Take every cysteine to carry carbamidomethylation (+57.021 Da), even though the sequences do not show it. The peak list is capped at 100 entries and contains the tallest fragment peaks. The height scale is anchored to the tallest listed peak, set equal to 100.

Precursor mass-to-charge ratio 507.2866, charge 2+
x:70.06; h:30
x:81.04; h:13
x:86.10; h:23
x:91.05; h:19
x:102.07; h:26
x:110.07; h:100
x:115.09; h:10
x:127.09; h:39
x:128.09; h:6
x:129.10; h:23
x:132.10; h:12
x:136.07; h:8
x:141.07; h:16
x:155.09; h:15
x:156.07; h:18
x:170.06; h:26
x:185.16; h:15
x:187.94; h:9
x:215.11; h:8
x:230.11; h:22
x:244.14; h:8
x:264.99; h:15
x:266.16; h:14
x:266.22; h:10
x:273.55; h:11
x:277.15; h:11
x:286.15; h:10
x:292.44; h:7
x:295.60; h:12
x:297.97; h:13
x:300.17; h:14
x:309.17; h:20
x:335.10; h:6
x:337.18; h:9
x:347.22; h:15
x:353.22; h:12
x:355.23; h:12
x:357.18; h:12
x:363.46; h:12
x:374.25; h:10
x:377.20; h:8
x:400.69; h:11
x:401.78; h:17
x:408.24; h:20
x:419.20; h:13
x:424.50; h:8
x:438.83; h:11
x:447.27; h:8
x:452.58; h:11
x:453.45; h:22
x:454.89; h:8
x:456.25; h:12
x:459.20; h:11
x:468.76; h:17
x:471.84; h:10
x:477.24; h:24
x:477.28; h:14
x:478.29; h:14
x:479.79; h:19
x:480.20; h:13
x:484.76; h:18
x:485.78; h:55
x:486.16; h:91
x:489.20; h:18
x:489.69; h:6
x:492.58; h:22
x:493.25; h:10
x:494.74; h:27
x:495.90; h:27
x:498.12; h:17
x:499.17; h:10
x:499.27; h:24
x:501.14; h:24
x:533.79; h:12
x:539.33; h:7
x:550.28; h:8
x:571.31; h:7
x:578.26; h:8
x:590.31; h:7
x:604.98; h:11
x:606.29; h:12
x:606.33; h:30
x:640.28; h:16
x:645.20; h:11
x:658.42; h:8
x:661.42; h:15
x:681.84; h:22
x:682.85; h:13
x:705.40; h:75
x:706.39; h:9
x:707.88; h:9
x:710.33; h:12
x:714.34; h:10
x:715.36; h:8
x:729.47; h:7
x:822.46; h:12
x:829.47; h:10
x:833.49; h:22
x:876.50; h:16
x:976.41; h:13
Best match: HK(carb)VIGFGGR
Est. probability: 40%
Next best: (carb)-HKVIGFGGR, 10%; other, 50%
The doubt is over which residue is modified.
Observed mass: 1012.559 Da
Interpreted peaks (best match): 493.25 is y5+; 606.33 is y6+; 705.40 is y7+; 876.50 is y8+; 309.17 is b2+; 408.24 is b3+; 419.20 is y4-NH3+; 86.10 is immonium L/I; 110.07 is immonium H

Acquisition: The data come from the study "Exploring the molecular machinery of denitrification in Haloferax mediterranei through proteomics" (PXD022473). The origin of the sample is Haloferax mediterranei ATCC 33500. Experimental condition: strain: R-4 (ATCC 33500); material: membrane fraction (detergent micelles); genotype: wild type; treatment: anaerobic with 50 mM nitrate (denitrifying); time: 6 days anaerobic incubation; medium: 20% salt water with 0.5% yeast extract; extract: Triton X-100 solubilised membrane proteins; method: reversed-phase peptide LC, positive ESI QTOF, Auto MS/MS. The digestion used trypsin. Which fragmentation method? CID.